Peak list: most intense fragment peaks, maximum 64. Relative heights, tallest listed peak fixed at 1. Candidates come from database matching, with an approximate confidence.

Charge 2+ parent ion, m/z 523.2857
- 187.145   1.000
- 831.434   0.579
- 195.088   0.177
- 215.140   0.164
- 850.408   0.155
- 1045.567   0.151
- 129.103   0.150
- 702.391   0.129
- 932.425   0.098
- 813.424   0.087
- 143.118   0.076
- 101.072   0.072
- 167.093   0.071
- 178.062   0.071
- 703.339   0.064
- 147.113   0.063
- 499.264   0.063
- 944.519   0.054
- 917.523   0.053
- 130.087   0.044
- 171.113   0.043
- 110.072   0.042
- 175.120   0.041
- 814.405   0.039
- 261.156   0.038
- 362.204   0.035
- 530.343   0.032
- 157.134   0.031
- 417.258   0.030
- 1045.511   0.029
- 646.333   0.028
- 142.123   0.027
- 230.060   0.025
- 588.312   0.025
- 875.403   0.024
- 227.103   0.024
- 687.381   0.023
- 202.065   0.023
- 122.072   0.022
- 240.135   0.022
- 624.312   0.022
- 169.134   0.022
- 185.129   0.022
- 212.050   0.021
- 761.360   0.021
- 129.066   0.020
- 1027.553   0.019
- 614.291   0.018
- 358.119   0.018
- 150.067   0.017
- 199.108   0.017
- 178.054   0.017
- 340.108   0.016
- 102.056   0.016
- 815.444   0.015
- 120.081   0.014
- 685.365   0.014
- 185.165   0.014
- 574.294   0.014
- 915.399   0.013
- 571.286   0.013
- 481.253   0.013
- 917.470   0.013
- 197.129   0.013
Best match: TIED[+57.0215]LRNK - 90%
Modifications: carbamidomethylation on D4; Theoretical neutral mass: 1044.5564 Da; Error: +0.5 ppm; Share of listed intensity explained: 60%; Backbone bonds with an ion: 7 of 7; Neutral mass: 1044.557 Da; Order not shown by the fragments: none
Peaks accounted for: 147.113: y1 | 261.156: y2 | 417.258: y3 | 530.343: y4 | 702.391: y5 | 831.434: y6 | 944.519: y7 | 215.140: b2 | 129.103: y1-H2O | 130.087: y1-NH3 | 685.365: y5-NH3 | 813.424: y6-H2O | 814.405: y6-NH3 | 197.129: b2-H2O | 187.145: a2 | 1045.567: precursor | 571.286: ED[+57.0215]LR internal | 102.056: immonium E

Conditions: The sample analysed here came from Mus musculus. Digested with trypsin. Run on Q Exactive HF. Multiply charged fragments may be listed at their singly charged m/z, since the data were charge-deconvoluted.